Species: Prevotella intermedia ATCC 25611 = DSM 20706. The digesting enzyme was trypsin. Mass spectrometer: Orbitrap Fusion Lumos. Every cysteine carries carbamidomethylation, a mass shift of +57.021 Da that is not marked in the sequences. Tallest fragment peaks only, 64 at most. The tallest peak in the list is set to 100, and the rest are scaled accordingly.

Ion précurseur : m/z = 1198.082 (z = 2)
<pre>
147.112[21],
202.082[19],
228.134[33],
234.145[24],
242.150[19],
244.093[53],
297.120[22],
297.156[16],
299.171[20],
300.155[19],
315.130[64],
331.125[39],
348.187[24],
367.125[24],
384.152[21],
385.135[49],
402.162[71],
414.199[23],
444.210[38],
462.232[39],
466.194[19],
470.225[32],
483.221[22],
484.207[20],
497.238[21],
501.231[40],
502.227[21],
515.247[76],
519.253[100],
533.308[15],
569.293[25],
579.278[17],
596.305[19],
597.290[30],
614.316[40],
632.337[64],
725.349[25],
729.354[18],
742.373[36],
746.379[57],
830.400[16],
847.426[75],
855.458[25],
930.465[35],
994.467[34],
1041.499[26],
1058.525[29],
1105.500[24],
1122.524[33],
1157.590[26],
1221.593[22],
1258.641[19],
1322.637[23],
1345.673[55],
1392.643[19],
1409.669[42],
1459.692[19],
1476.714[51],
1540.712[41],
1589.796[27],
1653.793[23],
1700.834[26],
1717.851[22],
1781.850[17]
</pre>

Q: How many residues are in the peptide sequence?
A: Its length is 22 residues.

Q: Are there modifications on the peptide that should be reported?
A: Yes: oxidation on M14.

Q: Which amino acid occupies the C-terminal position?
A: Lysine (K).

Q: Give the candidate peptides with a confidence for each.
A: LSNEAVQIMSTVQM[Oxidation]TNLGNNSK [very high, 99%]

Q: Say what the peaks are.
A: y1+ (147.112); int SN (202.082); int VQ (228.134); y2+ (234.145); int QI (242.150); int NE (244.093); int NEA-H2O (297.120); b3-H2O+ (297.156); int AVQ (299.171); int EAV (300.155); int NEA (315.130); int SNE (331.125); y3+ (348.187); int SNEA (402.162); int NEAV (414.199); b4+ (444.210); y4+ (462.232); b5-H2O+ (497.238); y5-NH3+ (502.227); b5+ (515.247); y5+ (519.253); b6-H2O+ (596.305); b6-NH3+ (597.290); b6+ (614.316); y6+ (632.337); b7-NH3+ (725.349); y7-NH3+ (729.354); b7+ (742.373); y7+ (746.379); y8-NH3+ (830.400); y8+ (847.426); b8+ (855.458); y9-CH4SO+ (930.465); y9+ (994.467); y10-CH4SO+ (1058.525); y10-NH3+ (1105.500); y10+ (1122.524); y11-CH4SO+ (1157.590); y11+ (1221.593); y12-CH4SO+ (1258.641); y12+ (1322.637); y13-CH4SO+ (1345.673); y13-NH3+ (1392.643); y13+ (1409.669); y14-CH4SO+ (1476.714); y14+ (1540.712); y15-CH4SO+ (1589.796); y15+ (1653.793); y16-CH4SO+ (1717.851); y16+ (1781.850)

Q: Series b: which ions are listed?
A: b4, b5, b6, b7 and b8.